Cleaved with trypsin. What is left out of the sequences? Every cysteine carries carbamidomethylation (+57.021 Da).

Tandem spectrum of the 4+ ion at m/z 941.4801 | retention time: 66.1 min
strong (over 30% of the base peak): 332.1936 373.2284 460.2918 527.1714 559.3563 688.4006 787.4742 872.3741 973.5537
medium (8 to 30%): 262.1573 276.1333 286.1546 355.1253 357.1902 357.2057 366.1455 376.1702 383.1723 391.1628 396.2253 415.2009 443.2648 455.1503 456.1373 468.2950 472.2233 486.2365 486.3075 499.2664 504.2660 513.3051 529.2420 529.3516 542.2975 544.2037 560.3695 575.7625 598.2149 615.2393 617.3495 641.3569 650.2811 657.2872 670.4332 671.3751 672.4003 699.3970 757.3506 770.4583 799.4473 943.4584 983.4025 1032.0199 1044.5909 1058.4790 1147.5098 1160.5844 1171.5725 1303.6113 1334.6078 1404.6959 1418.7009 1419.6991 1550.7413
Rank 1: FQDEEVQRDVSIMPFKIIAADNGDAWVEVKGQK [90%]
Molecular formula: C167H260N44O53S | Theoretical neutral mass: 3761.8723 Da | Mass error: +5.0 ppm | Share of listed intensity explained: 45% | Bond coverage: 11 of 32 | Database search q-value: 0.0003 | Measured neutral mass: 3761.891 Da
Interpreted peaks: 460.29: y4 | 559.36: y5 | 688.40: y6 | 332.19: y3 | 787.47: y7 | 973.55: y8 | 1044.59: y9 | 504.27: internal MPFK | 486.24: internal AWVE | 391.16: b3 | 486.31: internal PFKI | 671.38: y6-NH3 | 1032.02: b17++ | 1147.51: b9 | 415.20: internal WVE | 376.17: internal MPF | 472.22: internal DAWV | 443.26: y4-NH3 | 276.13: b2 | 670.43: internal PFKIIA | 499.27: internal VQRD